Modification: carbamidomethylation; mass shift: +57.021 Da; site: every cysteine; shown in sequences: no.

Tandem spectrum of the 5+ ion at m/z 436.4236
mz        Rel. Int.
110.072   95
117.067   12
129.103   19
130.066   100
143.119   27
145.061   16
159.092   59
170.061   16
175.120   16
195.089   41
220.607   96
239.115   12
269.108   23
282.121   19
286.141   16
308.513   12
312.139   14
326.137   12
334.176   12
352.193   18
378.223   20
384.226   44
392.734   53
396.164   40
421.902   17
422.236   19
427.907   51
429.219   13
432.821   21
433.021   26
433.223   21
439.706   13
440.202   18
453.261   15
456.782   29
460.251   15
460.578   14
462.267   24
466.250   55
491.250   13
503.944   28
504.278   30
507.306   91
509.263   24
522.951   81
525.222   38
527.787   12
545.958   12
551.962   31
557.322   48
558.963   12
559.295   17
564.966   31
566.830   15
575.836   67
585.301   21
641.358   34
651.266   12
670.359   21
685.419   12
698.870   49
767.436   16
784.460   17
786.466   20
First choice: HGSWGSGLDMHTKPWVRAR (very strong)
Theoretical neutral mass: 2177.0701 Da; Precursor error: +5.3 ppm; Explained intensity: 60%; Bonds covered: 12 of 18; Neutral mass: 2177.082 Da
Annotation: imm(H) 110.072; y8^2+ 507.306; y13^3+ 522.951; y9^2+ 575.836; imm(W) 159.092; y11^3+ 466.250; y6^2+ 392.734; y10^3+ 427.907; y11^2+ 698.870; y9^3+ 384.226; b2 195.089; b5 525.222; y10^2+ 641.358; y14^3+ 551.962; y12^3+ iso1 504.278; y7^2+ 456.782; y12^3+ 503.944; prec-NH3^5+ 433.021; int(MH) 269.108; prec-H2O^5+ 432.821; prec-NH3^5+ iso1 433.223; b3 282.121; y6 784.460; int(GLD) 286.141; y1 175.120; y6-NH3 767.436; int(GS) 145.061; y9-H2O^2+ 566.830; b7-H2O^2+ 326.137; b7-H2O 651.266; int(GS-CO) 117.067; int(HT) 239.115

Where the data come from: Taxon: Homo sapiens. Proteolytic enzyme: trypsin. Fragmented using HCD.